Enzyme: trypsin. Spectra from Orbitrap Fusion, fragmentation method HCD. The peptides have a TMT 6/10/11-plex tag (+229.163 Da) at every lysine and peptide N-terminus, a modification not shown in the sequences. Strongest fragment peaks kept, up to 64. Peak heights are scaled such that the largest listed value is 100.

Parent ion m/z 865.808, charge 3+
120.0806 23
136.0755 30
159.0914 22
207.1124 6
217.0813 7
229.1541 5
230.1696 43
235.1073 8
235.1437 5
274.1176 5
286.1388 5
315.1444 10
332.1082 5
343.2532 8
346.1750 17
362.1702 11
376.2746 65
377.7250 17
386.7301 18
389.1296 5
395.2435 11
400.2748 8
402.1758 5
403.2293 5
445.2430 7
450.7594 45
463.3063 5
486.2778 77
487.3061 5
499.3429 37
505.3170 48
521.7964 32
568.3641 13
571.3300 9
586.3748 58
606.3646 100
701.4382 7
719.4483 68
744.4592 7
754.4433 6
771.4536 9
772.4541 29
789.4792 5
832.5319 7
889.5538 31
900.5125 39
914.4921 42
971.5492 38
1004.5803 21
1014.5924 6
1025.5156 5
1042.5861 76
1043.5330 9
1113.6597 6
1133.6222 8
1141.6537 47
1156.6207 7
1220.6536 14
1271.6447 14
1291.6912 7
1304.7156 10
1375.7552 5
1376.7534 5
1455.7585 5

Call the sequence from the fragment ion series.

The precursor ion (m/z 865.808, charge 3+) has a neutral mass of 2594.402 Da.

y ladder, starting at 19.018 for water plus a proton, read from the C-terminus:
y1 376.2746: +357.2568 = K(+229.16)
y2 505.3170: +129.0424 = E
y3 606.3646: +101.0476 = T
y4 719.4483: +113.0837 = L/I
y5 832.5319: +113.0836 = L/I
y6 889.5538: +57.0219 = G
y7 1004.5803: +115.0265 = D
y8 1133.6222: +129.0419 = E
y9 1220.6536: +87.0314 = S
y10 1291.6912: +71.0376 = A
MH+ - last y ion: 1303.72 = a gap, not read here

b ions read from the N-terminal end; the starting point is a proton (1.007):
b1 343.2532: +342.2459 = L/I with the terminal +229.16
b2 400.2748: +57.0216 = G
b3 499.3429: +99.0681 = V
b4 586.3748: +87.0319 = S
b5 772.4541: +186.0793 = W
b6 900.5125: +128.0584 = Q
b7 971.5492: +71.0367 = A
b8 1042.5861: +71.0369 = A
b9 1141.6537: +99.0676 = V
b10 1304.7156: +163.0619 = Y
b11 1375.7552: +71.0396 = A

It matches LGVSWQAAVYASEDGLLTEK, which is 2594.400 Da by calculation. The mass differences alone cannot distinguish L from I.

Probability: 99%
Marked peaks:
ion	m/z
immonium Y	136.0755
immonium W	159.0914
internal YA-28	207.1124
internal SE	217.0813
tag ion	230.1696
internal YA	235.1073
internal SW	274.1176
internal DGL	286.1388
internal WQ	315.1444
internal SED	332.1082
b1	343.2532
y1	376.2746
internal SEDG	389.1296
b2	400.2748
internal SWQ	402.1758
y2-18	487.3061
b3	499.3429
y2	505.3170
b4-18	568.3641
b4	586.3748
y3	606.3646
y4-18	701.4382
y4	719.4483
a5	744.4592
b5-18	754.4433
b5	772.4541
y5	832.5319
y6	889.5538
b6	900.5125
b7	971.5492
y7	1004.5803
a8	1014.5924
b8	1042.5861
a9	1113.6597
y8	1133.6222
b9	1141.6537
y9	1220.6536
y10	1291.6912
b10	1304.7156
b11	1375.7552
b11 M+1	1376.7534